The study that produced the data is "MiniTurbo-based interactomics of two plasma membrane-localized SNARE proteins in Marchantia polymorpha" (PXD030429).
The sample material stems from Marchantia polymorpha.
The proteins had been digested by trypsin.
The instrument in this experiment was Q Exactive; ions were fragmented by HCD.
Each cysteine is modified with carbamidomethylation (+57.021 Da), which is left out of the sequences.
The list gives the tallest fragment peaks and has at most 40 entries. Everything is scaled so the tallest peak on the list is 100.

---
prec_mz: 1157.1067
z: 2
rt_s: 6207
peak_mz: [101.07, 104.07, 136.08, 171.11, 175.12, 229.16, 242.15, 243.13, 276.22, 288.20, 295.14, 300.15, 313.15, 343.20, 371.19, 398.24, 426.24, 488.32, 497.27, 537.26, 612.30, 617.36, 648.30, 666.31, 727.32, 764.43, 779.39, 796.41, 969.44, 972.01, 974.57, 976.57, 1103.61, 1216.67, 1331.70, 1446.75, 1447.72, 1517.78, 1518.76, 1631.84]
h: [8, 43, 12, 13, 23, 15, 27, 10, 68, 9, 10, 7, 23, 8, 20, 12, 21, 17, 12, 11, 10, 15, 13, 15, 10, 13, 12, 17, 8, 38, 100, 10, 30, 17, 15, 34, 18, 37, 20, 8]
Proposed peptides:
1) AGLEPTNLADDLEPLFETVIR: 99%
Chemical formula: C103H165N25O35
Precursor mass error: +3.8 ppm
Explained intensity: 65%
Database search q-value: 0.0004
From protein: Tr-type G domain-containing protein (AXG93_3661s1100, A0A176VMC3)
Position in protein: 264-284
Organism: Marchantia polymorpha
Neutral mass: 2312.199 Da
Residues whose order the peaks leave open: A1-L3, P5-L8, D10-L12, P14-L15, T18-V19
Matched peaks: y1 at 175.12 | y2 at 288.20 | y4 at 488.32 | y5 at 617.36 | y6 at 764.43 | y8 at 974.57 | y9 at 1103.61 | y12 at 1446.75 | y13 at 1517.78 | y17^2+ at 972.01 | b3 at 242.15 | b4 at 371.19 | b8 at 796.41 | b7-NH3 at 666.31 | b8-NH3 at 779.39 | a2 at 101.07 | a4 at 343.20 | GL internal at 171.11 | LE internal at 243.13 | PTN-H2O internal at 295.14 | GLE internal at 300.15 | PTN internal at 313.15 | PTNL internal at 426.24 | PTNLA internal at 497.27 | PTNLAD internal at 612.30